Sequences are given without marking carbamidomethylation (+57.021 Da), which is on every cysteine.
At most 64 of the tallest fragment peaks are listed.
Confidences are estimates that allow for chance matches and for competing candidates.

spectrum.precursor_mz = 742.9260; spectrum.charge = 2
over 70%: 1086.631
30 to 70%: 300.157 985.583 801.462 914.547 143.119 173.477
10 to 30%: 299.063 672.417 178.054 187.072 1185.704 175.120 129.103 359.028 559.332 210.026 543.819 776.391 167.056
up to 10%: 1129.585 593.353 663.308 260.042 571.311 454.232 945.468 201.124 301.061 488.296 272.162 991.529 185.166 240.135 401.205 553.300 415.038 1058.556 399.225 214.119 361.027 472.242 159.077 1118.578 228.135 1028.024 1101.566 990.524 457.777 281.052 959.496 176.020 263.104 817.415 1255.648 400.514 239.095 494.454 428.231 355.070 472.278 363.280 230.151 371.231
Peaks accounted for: y1 +R at 175.120, y4 +NAK at 488.296, y5 +A at 559.332, y6 +L at 672.417, y7 +E at 801.462, y8 +I at 914.547, y8++ at 457.777, y9 +A at 985.583, y10 +T at 1086.631, y10++ at 543.819, y11 +V at 1185.704, y11++ at 593.353, b2 +GE at 187.072, b3 +L at 300.157, b4 +V at 399.225, b6 +TA at 571.311, b6-H2O at 553.300, a2 at 159.077, a3 at 272.162, a4 at 371.231, internal VT at 201.124
Top hit: GELVTAIELANAKR
P(correct): 0.99
Calculated monoisotopic mass: 1483.8358 Da | Cleavages seen: 10 of 13 | Observed mass: 1483.837 Da | Residues whose order the peaks leave open: G1-E2, N11-K13

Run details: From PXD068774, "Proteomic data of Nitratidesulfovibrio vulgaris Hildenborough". The sample material stems from Nitratidesulfovibrio vulgaris str. Hildenborough. The sample: strain: Hildenborough DSM 644; material: whole cell pellet; treatment: no sulfamethoxazole; dose: 0 µM; medium: hydrogen, acetate, sulfate; time: day 31, late stationary phase; extract: tryptic digest of crude extract. Digestion of the proteins employed trypsin. Measured on Orbitrap Fusion (HCD).